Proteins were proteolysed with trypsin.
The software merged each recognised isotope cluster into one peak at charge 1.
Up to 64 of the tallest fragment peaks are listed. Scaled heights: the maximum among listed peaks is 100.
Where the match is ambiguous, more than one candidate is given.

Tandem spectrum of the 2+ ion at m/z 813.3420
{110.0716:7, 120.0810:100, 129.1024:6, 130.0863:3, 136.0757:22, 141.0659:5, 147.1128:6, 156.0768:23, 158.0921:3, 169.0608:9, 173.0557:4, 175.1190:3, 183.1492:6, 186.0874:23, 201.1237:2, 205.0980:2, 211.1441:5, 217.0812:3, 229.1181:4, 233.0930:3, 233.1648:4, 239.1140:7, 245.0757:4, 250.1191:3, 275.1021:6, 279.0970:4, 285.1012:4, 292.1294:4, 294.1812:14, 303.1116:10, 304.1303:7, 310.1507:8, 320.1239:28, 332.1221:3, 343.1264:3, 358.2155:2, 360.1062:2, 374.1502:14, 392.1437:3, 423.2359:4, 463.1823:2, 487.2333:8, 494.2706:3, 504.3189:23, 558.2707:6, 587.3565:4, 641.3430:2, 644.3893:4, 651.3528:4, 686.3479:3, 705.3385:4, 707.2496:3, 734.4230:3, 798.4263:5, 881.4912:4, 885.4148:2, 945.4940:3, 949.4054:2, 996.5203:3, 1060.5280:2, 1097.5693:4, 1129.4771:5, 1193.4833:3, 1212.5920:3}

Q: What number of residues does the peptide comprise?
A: It contains 14 residues.

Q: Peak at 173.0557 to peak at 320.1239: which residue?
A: Measured gap 147.0682 versus residue mass 147.0684: a match to phenylalanine (F).

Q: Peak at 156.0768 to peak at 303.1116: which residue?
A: Measured gap 147.0348 versus residue mass 147.0354: a match to methionine (M) with oxidation.

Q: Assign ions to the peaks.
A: 156.0768 y1, 303.1116 y2, 374.1502 y3, 487.2333 y4, 558.2707 y5, 705.3385 y6, 949.4054 y8, 1193.4833 y10, 173.0557 b2, 320.1239 b3, 239.1140 y2-CH4SO, 285.1012 y2-H2O, 310.1507 y3-CH4SO, 423.2359 y4-CH4SO, 494.2706 y5-CH4SO, 641.3430 y6-CH4SO, 885.4148 y8-CH4SO, 1129.4771 y10-CH4SO, 292.1294 a3, 201.1237 internal LD-CO, 205.0980 internal GF, 217.0812 internal DE-CO, 229.1181 internal LD, 245.0757 internal DE, 360.1062 internal DED, 392.1437 internal DEF, 463.1823 internal DEFA, 110.0716 immonium H, 120.0810 immonium F

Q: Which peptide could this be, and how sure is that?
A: DGFLDEDEFALAM(+15.99)H
Confidence: 99%
Also possible: -

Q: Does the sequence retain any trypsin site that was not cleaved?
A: None were missed.

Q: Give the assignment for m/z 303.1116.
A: m/z 303.1116 represents y2, namely the last 2 residues (MH), charge 1+.